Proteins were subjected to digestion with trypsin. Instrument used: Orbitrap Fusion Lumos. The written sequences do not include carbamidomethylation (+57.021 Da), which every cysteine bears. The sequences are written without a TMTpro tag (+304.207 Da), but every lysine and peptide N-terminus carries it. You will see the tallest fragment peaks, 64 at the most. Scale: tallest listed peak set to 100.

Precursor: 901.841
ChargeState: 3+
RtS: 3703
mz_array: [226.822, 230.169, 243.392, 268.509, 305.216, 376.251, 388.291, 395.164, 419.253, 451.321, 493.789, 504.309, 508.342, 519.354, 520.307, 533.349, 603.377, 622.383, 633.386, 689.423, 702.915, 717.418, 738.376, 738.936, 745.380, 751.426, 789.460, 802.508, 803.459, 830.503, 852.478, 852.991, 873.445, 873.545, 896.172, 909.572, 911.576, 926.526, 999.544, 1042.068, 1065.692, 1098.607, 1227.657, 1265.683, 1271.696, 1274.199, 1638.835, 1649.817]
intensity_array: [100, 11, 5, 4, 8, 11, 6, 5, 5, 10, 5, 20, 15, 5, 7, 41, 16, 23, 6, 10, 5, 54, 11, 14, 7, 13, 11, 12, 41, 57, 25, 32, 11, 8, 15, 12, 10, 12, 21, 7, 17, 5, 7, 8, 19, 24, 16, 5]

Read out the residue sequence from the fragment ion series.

The 3+ precursor ion, m/z 901.841, has neutral mass 2702.501 Da.

y ladder, read from the C-terminal end, beginning with water plus a proton (19.018):
y1 451.321: +432.303 = K(+304.21)
y2 508.342: +57.021 = G
y3 622.383: +114.041 = N
y4 751.426: +129.043 = E
y5 852.478: +101.052 = T
y6 999.544: +147.066 = F
y7 1098.607: +99.063 = V
y8 1227.657: +129.050 = E
y(n) 1638.835: +411.178 = an unassigned stretch
How far from the last y ion to MH+? 1064.67 = an unassigned stretch

The b series goes from the N-terminus, and its starting value is a proton (1.007):
b2 520.307: +519.300 = tentatively N + T, or Q + S, after taking off the terminal +304.21, order unknown
b3 633.386: +113.079 = L/I
b4 1065.692: +432.306 = K(+304.21)

Partial sequence: {519.300}LK{411.178}EVFTENGK. Mass does not tell L from I, so L stands for either.

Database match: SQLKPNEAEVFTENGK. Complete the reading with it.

519.300 = [TMTpro]-SQ (calculated 519.298)
411.178 = PNEA (calculated 411.175)
Its calculated mass is 2702.506 Da, and the precursor gives 2702.501.

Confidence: 0.99
Ions assigned: b_9++ 803.459 | b_4++ 533.349 | b_10++ 852.991 | y_5+ 852.478 | y_3+ 622.383 | y_6+ 999.544 | b_4+ 1065.692 | y_12+ 1638.835 | parent-NH3+++ 896.172 | y_2+ 508.342 | b_8++ 738.936 | y_4+ 751.426 | b_11++ 926.526 | y_1+ 451.321 | cleaved tag 305.216 | b_2+ 520.307 | y_8+ 1227.657 | b_3+ 633.386 | y_7+ 1098.607